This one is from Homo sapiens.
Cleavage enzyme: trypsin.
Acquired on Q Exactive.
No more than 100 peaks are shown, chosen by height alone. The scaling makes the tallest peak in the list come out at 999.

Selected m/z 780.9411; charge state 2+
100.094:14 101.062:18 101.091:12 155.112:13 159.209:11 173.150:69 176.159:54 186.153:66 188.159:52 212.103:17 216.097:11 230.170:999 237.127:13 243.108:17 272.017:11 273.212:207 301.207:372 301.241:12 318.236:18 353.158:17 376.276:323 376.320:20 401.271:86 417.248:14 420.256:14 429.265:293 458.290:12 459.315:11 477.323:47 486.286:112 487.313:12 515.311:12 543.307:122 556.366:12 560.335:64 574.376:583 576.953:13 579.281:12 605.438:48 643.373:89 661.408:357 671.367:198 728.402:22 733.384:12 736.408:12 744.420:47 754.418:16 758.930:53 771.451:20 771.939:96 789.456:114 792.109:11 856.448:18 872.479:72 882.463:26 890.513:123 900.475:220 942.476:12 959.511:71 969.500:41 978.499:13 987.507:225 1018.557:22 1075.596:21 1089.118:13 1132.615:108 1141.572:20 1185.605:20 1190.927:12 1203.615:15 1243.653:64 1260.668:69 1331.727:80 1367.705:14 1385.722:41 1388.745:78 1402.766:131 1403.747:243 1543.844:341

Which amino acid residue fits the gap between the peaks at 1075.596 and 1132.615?
Delta = 57.019; match: glycine (G) (residue mass 57.021).

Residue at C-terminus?
K = lysine.

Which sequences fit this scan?
(tmt)-AQGGQTQSPTK(tmt) [high, 99%]

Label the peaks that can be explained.
int(QS) 216.097, whole tag 230.170, int(QGG) 243.108, a(1) 273.212, b(1) 301.207, y(1) 376.276, a(2) 401.271, b(2) 429.265, a(3) 458.290, y(2)-H2O 459.315, y(2) 477.323, b(3) 486.286, a(4) 515.311, b(4) 543.307, y(3)-H2O 556.366, y(3) 574.376, a(5) 643.373, y(4) 661.408, b(5) 671.367, y(5)-H2O 771.451, precursor-H2O(2+) 771.939, a(7) 872.479, b(7)-H2O 882.463, y(6) 890.513, b(7) 900.475, a(8) 959.511, b(8)-H2O 969.500, b(8) 987.507, y(8) 1075.596, y(9) 1132.615, b(10) 1185.605, y(10)-NH3 1243.653, y(10) 1260.668